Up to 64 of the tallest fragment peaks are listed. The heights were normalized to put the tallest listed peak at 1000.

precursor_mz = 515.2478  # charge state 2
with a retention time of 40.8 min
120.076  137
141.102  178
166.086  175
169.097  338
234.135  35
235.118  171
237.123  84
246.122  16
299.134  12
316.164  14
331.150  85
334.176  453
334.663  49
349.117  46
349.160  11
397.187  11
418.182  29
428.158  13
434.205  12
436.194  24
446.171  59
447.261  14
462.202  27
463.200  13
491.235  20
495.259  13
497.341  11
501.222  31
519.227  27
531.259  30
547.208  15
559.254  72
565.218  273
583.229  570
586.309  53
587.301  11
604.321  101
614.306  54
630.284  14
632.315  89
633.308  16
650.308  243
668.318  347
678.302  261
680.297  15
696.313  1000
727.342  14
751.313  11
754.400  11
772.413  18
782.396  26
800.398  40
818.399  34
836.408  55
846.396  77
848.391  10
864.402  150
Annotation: 141.102 [internal-PA-CO], 166.086 [y(1)], 169.097 [internal-PA], 235.118 [b(2)], 237.123 [y(2)], 299.134 [internal-PNS], 316.164 [y(3)-H2O], 331.150 [b(3)-H2O], 334.176 [y(3)], 349.117 [internal-NSM(ox)], 349.160 [b(3)], 397.187 [b(7)++], 418.182 [b(4)-H2O], 436.194 [b(4)], 446.171 [internal-PNSM(ox)], 447.261 [y(4)], 462.202 [internal-NSM(ox)I], 519.227 [b(5)-CH4SO], 559.254 [internal-PNSM(ox)I], 565.218 [b(5)-H2O], 583.229 [b(5)], 632.315 [b(6)-CH4SO], 668.318 [a(6)], 678.302 [b(6)-H2O], 696.313 [b(6)], 836.408 [a(8)], 846.396 [b(8)-H2O], 864.402 [b(8)]
Suggested sequence: HPNSM(ox)IPAF
Estimated confidence: 0.99
Modifications: oxidation on M5
Error: +5.9 ppm
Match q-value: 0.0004
Source protein: Lipopolysaccharide-responsive and beige-like anchor protein (LRBA, P50851)
Position in protein: 707-715
Stretches of unproven order: H1-P2

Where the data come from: Taxon: Homo sapiens. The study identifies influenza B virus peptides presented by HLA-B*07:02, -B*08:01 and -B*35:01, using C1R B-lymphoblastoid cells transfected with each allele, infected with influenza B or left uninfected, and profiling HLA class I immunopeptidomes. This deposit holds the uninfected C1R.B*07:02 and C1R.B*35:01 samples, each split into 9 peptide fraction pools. Sample details: strain: C1R.B*35:01; material: B-lymphoblastoid cells; genotype: transfected with HLA-B*35:01; treatment: uninfected; extract: HLA class I peptides immunopurified with W6/32 antibody; fraction: pool 4. Measurement was carried out with no protease digestion. The mass spectrometer used for acquisition was Q Exactive.